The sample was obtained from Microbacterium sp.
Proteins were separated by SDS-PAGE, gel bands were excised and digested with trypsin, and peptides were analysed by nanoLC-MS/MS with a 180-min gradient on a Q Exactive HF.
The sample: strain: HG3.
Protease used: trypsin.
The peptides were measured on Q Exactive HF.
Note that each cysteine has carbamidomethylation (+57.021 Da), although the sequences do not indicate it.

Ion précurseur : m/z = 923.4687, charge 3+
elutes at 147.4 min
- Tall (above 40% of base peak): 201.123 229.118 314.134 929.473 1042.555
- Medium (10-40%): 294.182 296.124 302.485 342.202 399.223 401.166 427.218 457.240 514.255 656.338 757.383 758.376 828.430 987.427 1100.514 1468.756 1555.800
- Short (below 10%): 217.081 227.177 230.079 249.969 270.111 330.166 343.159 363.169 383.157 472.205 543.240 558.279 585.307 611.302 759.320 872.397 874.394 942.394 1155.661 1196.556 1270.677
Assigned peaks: 294.18 y2 +FK, 457.24 y3 +Y, 585.31 y4 +Q, 656.34 y5 +A, 757.38 y6 +T, 828.43 y7 +A, 929.47 y8 +T, 1042.56 y9 +I, 1155.66 y10 +I, 1270.68 y11 +D, 1468.76 y13 +PT, 1555.80 y14 +S, 229.12 b2 +DI, 342.20 b3 +I, 558.28 b5 +DT, 987.43 b9, 1100.51 b10 +I, 611.30 b6-H2O, 1196.56 b11-NH3, 201.12 a2, 217.08 int(DT), 227.18 int(II), 230.08 int(DN), 296.12 int(PTD-H2O), 314.13 int(PTD), 330.17 int(IDT), 343.16 int(DNI), 363.17 int(AQY), 399.22 int(ISPT), 401.17 int(SPTD), 427.22 int(PTDI), 472.21 int(EDNI)
Assignment: DIIDTAEDNIISPTDIITATAQYFK (confident, 99%)
Elemental formula: C123H194N28O44 | Precursor error: +1.4 ppm | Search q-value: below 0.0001 | Protein: Chromosomal replication initiator protein DnaA (dnaA, A0ACD4B6B5)